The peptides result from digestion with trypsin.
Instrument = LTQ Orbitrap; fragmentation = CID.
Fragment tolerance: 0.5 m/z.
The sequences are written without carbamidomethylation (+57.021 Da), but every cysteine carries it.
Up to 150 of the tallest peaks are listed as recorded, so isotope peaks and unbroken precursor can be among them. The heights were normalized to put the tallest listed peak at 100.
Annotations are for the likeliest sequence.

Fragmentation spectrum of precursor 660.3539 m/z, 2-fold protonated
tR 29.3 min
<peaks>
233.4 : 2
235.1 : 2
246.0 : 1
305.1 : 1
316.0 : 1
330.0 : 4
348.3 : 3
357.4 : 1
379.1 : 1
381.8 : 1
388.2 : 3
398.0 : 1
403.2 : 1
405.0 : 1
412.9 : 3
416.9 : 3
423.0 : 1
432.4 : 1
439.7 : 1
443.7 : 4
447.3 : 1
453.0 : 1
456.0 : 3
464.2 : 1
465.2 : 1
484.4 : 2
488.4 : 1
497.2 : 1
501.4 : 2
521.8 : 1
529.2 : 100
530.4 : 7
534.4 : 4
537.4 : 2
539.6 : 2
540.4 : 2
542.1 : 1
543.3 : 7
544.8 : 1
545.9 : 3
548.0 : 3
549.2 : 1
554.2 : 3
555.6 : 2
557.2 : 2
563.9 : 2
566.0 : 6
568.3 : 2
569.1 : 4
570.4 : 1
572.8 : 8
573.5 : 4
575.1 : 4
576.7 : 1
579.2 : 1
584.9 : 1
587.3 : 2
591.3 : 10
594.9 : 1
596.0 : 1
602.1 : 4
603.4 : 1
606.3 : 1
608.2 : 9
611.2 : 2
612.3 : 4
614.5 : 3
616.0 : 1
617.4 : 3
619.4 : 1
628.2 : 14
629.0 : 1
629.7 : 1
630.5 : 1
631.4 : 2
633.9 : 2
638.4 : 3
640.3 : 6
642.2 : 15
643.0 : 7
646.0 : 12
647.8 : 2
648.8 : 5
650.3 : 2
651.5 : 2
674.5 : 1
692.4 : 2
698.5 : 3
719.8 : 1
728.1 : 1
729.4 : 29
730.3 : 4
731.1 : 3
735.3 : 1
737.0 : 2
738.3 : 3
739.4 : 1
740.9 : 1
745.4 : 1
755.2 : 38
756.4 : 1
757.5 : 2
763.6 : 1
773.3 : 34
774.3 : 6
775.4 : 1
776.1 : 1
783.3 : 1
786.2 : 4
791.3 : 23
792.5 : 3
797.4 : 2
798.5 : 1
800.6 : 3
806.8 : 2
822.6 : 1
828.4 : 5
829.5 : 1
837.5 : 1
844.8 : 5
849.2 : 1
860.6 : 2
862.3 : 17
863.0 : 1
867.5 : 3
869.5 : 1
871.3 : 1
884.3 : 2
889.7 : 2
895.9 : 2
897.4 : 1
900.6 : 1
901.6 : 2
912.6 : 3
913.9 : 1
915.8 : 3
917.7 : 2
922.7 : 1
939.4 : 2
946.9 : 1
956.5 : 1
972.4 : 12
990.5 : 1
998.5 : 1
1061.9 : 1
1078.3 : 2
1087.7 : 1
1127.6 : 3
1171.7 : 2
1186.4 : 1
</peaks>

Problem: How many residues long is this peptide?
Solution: Length: 12 residues.

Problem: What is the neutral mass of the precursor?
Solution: The expression (m/z − 1.00728) × 2 evaluates to 1318.693 Da.

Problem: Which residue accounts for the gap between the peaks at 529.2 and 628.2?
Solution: The separation is 99.0, consistent with valine (V) at residue mass 99.1.

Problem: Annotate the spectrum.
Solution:
  348.3 b3
  529.2 y4
  591.3 b6
  608.2 y11-H2O++ or y11-NH3++
  628.2 y5
  629.0 y5 M+1
  692.4 b7
  729.4 y6
  730.3 y6 M+1
  773.3 b8-H2O
  774.3 b8-H2O M+1
  791.3 b8
  792.5 b8 M+1
  828.4 y7
  829.5 y7 M+1
  972.4 y9

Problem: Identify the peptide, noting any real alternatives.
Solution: SFIGSVTVPEQR, 0.99